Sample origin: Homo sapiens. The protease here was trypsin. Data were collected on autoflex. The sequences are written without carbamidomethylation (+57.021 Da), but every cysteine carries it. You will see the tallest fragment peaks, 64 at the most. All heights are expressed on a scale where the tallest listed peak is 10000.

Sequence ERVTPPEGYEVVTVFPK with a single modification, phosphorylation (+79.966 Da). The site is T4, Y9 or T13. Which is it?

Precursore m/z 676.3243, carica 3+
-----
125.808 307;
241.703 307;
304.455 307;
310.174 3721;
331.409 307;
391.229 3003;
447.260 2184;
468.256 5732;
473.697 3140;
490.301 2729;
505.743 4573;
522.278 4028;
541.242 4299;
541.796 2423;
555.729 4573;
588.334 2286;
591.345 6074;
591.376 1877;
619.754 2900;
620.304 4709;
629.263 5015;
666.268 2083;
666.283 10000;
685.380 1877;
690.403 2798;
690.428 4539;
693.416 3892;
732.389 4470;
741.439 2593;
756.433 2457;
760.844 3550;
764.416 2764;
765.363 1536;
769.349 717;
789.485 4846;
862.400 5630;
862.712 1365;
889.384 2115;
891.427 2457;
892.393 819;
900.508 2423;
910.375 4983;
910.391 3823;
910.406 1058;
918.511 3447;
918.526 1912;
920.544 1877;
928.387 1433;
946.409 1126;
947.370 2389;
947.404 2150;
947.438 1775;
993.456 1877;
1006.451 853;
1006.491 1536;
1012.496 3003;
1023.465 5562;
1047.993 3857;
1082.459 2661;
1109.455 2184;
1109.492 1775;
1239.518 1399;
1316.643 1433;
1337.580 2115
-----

Site = T4; peptide = ERVT(+79.97)PPEGYEVVTVFPK. The assignment to T4 agrees with b8++ at 473.697, b7 at 889.384 and b8 at 946.409, while the assignment to Y9 does not. The fragment evidence, y5 at 591.345, y6 at 690.428 and y7 at 789.485, agrees with T4 but not with T13.

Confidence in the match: confident, 99%
Labelled peaks:
- y3, 391.229
- int. VTVF, 447.260
- b4-H3PO4, 468.256
- b8++, 473.697
- y4, 490.301
- y5, 591.345
- b10++, 619.754
- b11-H3PO4++, 620.304
- y6, 690.428
- b13-NH3++, 760.844
- b13++, 769.349
- y7, 789.485
- b7, 889.384
- y8-H2O, 900.508
- y8, 918.526
- b8-H2O, 928.387
- b8, 946.409
- b9, 1109.455
- b11, 1337.580